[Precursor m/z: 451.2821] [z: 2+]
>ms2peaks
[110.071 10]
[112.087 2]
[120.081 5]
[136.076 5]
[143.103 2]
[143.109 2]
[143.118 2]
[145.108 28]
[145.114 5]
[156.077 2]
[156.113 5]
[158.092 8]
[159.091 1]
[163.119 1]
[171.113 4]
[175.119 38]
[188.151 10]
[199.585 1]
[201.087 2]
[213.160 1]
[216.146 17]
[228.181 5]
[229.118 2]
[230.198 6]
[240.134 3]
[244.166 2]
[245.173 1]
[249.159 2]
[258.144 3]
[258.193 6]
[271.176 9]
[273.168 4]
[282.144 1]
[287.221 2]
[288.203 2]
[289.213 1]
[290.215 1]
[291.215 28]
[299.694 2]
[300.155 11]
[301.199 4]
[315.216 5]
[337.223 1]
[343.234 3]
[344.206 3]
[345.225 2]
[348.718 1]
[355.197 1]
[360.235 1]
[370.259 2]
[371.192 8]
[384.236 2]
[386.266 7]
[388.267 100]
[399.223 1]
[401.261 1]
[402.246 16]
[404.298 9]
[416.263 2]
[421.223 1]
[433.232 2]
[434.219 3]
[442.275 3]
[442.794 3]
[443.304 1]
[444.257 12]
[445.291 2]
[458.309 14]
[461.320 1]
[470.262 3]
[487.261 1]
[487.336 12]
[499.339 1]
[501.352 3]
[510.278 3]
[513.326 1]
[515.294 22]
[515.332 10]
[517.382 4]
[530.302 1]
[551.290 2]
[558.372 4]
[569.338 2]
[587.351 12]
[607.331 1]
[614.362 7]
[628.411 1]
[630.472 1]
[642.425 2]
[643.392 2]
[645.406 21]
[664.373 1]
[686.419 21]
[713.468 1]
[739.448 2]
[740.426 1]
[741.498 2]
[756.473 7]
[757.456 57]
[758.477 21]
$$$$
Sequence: (itraq4)-AVELGIR (very likely, 95%); else (itraq4)-AVEIGLR (long shot, 5%)
Formula: C37[13C]3H72N11[15N]O11; Bond coverage: 6 of 6; Order not shown by the fragments: none
Labelled peaks under the best match:
- 175.119: y(1)
- 288.203: y(2)
- 345.225: y(3)
- 458.309: y(4)
- 587.351: y(5)
- 686.419: y(6)
- 216.146: b(1)
- 315.216: b(2)
- 444.257: b(3)
- 614.362: b(5)
- 158.092: y(1)-NH3
- 271.176: y(2)-NH3
- 569.338: y(5)-H2O
- 188.151: a(1)
- 287.221: a(2)
- 416.263: a(3)
- 442.275: p-H2O²⁺
- 282.144: int. ELG-H2O
- 300.155: int. ELG
- 399.223: int. VELG
- 112.087: immonium R-NH3
- 145.108: cleaved tag

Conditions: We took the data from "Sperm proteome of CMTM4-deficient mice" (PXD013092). Species: Mus musculus. Recorded for this sample: material: sperm; itraq mix: Cmtm4 knockout and wild type. enzyme=trypsin. Analysis was carried out on Q Exactive.